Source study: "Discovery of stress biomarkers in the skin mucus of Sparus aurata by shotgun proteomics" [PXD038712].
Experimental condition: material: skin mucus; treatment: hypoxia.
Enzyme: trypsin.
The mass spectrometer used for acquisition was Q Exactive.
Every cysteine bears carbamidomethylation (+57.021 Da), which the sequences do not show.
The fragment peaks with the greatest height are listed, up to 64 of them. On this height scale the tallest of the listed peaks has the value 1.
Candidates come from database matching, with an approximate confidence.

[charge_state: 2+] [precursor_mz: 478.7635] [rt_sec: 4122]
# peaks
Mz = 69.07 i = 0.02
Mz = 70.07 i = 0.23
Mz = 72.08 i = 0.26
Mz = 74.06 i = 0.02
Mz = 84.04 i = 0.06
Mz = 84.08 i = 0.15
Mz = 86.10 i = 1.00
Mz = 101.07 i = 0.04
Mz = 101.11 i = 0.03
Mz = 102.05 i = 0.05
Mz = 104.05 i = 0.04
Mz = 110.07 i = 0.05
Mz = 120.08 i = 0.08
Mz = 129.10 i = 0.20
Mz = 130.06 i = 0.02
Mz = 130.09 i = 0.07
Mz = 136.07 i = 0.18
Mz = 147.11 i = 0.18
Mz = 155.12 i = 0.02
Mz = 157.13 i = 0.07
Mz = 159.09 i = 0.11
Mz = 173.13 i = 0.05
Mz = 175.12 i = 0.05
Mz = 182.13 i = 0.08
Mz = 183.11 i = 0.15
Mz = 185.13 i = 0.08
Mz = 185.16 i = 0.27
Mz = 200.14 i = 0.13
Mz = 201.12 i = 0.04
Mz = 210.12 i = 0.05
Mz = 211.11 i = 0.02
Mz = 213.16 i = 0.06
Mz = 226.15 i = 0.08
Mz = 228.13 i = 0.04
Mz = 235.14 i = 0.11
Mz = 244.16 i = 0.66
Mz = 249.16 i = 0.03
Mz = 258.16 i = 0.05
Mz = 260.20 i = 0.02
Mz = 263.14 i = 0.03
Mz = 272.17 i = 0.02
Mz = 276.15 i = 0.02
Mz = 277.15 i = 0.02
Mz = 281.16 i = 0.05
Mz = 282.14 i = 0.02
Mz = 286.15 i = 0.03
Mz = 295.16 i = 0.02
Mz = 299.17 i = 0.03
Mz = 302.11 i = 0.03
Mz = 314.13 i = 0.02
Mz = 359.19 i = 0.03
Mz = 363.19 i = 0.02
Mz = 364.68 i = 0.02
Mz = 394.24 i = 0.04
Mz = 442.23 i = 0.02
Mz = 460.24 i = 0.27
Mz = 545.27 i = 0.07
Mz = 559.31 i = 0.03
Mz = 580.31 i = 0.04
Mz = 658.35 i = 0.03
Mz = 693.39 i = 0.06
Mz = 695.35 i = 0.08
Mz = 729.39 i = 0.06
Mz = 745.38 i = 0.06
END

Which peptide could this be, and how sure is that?
1. QVALWDPK - 99%

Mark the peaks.
y1 +K (147.11) | y2 +P (244.16) | y3 +D (359.19) | y4 +W (545.27) | y5 +L (658.35) | y6 +A (729.39) | b2 +QV (228.13) | b3 +A (299.17) | y1-H2O (129.10) | y1-NH3 (130.09) | y2-H2O (226.15) | b2-H2O (210.12) | b2-NH3 (211.11) | b3-H2O (281.16) | b3-NH3 (282.14) | b4-H2O (394.24) | b6-H2O (695.35) | a1 (101.07) | a2 (200.14) | int. AL-CO (157.13) | int. AL (185.13) | int. WD (302.11) | Imm-P (70.07) | Imm-V (72.08) | Imm-Q-NH3 (84.04) | Imm-K-NH3 (84.08) | Imm-L/I (86.10) | Imm-K (101.11) | Imm-W (159.09)